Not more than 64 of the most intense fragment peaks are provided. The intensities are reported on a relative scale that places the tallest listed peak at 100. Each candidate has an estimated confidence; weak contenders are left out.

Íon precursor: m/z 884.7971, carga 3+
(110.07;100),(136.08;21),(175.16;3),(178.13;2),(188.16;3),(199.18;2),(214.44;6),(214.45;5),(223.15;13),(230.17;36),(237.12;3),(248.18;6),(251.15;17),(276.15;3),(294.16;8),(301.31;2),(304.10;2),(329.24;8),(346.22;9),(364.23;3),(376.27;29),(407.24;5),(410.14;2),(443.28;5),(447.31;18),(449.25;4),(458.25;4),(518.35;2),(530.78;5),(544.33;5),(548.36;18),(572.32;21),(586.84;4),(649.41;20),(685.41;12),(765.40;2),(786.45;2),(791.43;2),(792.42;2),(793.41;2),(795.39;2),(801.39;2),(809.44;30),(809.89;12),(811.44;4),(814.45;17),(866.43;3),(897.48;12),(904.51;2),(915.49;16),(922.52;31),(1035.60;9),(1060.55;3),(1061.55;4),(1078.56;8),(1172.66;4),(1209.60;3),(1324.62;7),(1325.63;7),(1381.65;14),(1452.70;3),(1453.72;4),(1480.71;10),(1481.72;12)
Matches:
1. (+229.16)-VNEIETYMDGVHLIC(+57.02)TTAK(+229.16) (almost certain, 99%)
Theoretical neutral mass: 2651.3705 Da
Intensity explained: 85%
Measured neutral mass: 2651.369 Da
Peak annotations: imm. H = 110.07; imm. Y = 136.08; internal HL-CO = 223.15; cleaved tag = 230.17; internal HL = 251.15; internal GVH = 294.16; internal MDG = 304.10; b1 = 329.24; internal HLI = 364.23; y1 = 376.27; internal GVHL = 407.24; internal YMD = 410.14; b2 = 443.28; y2 = 447.31; a3 = 544.33; y3 = 548.36; b3 = 572.32; y8(2+) = 586.84; y4 = 649.41; b4 = 685.41; a5 = 786.45; y5-H2O = 791.43; y5-NH3 = 792.42; y5 = 809.44; b5 = 814.45; b6-H2O = 897.48; y6-H2O = 904.51; b6 = 915.49; y6 = 922.52; y7 = 1035.60; b7-H2O = 1060.55; b7-H2O+i = 1061.55; b7 = 1078.56; y8 = 1172.66; b8 = 1209.60; b9 = 1324.62; b9+i = 1325.63; b10 = 1381.65; b11 = 1480.71; b11+i = 1481.72

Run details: The peptides come from proteins digested with trypsin.